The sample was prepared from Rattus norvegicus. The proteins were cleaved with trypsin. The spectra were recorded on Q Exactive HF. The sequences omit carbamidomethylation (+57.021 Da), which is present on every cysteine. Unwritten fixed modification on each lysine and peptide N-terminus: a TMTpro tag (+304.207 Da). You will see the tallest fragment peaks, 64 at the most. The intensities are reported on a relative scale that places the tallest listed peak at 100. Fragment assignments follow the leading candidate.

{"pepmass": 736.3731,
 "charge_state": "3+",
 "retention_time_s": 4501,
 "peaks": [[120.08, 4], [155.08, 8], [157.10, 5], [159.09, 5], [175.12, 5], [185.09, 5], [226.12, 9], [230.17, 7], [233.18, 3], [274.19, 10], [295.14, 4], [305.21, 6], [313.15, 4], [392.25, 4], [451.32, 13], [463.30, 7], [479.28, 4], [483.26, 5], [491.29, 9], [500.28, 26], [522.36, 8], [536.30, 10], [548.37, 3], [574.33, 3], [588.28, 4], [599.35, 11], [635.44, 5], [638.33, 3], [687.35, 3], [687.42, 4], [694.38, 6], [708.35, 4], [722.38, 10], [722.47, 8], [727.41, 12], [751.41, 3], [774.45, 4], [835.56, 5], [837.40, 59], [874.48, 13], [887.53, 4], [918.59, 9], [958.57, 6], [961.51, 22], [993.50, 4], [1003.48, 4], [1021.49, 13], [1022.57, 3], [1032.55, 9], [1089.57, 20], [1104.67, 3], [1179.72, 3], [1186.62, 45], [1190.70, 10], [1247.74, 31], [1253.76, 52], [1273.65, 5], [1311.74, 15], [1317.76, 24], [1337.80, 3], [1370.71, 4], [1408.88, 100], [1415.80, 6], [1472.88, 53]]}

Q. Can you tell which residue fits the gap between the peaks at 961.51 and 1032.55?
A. Taking the difference yields 71.04, in agreement with alanine (A), residue mass 71.04.

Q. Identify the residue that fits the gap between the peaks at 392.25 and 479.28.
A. With a residue mass of 87.03, serine (S) matches the gap of 87.03.

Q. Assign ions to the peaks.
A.
ion	m/z
y1+	175.12
y2+	274.19
y4+	500.28
y5+	599.35
y6+	727.41
y7+	874.48
y8+	961.51
y9+	1032.55
y10+	1089.57
y11+	1186.62
y12+	1273.65
y13+	1370.71
b1+	392.25
b2+	479.28
b3+	536.30
b4+	722.38
b5+	837.40
b7+	1021.49
y4-NH3+	483.26
b7-H2O+	1003.48
a4+	694.38
a7+	993.50
int PGA	226.12
int SPGA	313.15
int PGASFQ	588.28
immonium F	120.08
immonium W	159.09
whole tag	305.21

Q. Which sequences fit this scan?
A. SSGWDPSPGASFQVPEVR 99%

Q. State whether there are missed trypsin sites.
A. Missed cleavages: none.

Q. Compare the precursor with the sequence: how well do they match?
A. Taking 736.3733 as the calculated m/z, the error equals -0.2 ppm.

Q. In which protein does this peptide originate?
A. MAP6 domain containing 1 (Map6d1, A0ABK0L8G5), residues 154 to 171.